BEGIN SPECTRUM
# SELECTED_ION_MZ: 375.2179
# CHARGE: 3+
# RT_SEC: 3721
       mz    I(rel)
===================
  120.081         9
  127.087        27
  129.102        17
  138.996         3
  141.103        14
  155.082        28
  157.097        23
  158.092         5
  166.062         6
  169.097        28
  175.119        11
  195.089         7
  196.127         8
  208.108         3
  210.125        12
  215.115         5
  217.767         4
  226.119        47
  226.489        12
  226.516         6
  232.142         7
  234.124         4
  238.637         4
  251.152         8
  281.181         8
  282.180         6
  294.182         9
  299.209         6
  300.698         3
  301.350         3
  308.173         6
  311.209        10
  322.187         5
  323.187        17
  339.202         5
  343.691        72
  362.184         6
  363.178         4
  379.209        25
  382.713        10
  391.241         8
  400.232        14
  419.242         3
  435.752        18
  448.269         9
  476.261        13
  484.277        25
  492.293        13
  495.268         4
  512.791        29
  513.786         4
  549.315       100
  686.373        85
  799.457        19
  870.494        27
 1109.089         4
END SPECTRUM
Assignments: 175.12 (y1 +R), 232.14 (y2 +G), 379.21 (y3 +F), 492.29 (y4 +L), 549.32 (y5 +G), 686.37 (y6 +H), 343.69 (y6^2+), 799.46 (y7 +L), 400.23 (y7^2+), 870.49 (y8 +A), 435.75 (y8^2+), 484.28 (y9^2+ +P), 323.19 (y9^3+), 512.79 (y10^2+ +G), 157.10 (b2 +VG), 158.09 (y1-NH3), 215.12 (y2-NH3), 362.18 (y3-NH3), 129.10 (a2), 127.09 (int(GP-CO)), 141.10 (int(PA-CO)), 155.08 (int(GP)), 169.10 (int(PA)), 195.09 (int(HG)), 226.12 (int(GPA)), 251.15 (int(LH)), 282.18 (int(PAL)), 308.17 (int(LHG)), 322.19 (int(ALH)), 339.20 (int(GPAL)), 419.24 (int(PALH)), 476.26 (int(PALHG)), 120.08 (Imm-F)
ID: VGPALHGLFGR, 0.99
PTMs: none
Molecular formula: C52H82N16O12
Calculated monoisotopic mass: 1122.6298 Da
Precursor error: +1.8 ppm
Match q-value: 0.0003

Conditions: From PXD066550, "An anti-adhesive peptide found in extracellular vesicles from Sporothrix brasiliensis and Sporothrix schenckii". Organism(s): Sporothrix sp. EVs lyophilized, bead-lysed in 8 M urea, reduced (DTT), alkylated (iodoacetamide), trypsin-digested, stage-tip desalted; nanoLC C18 90-min gradient on Orbitrap Exploris 480, DDA with HCD. Cleaved with trypsin. Note that the data were acquired on Orbitrap Exploris 480 with HCD fragmentation.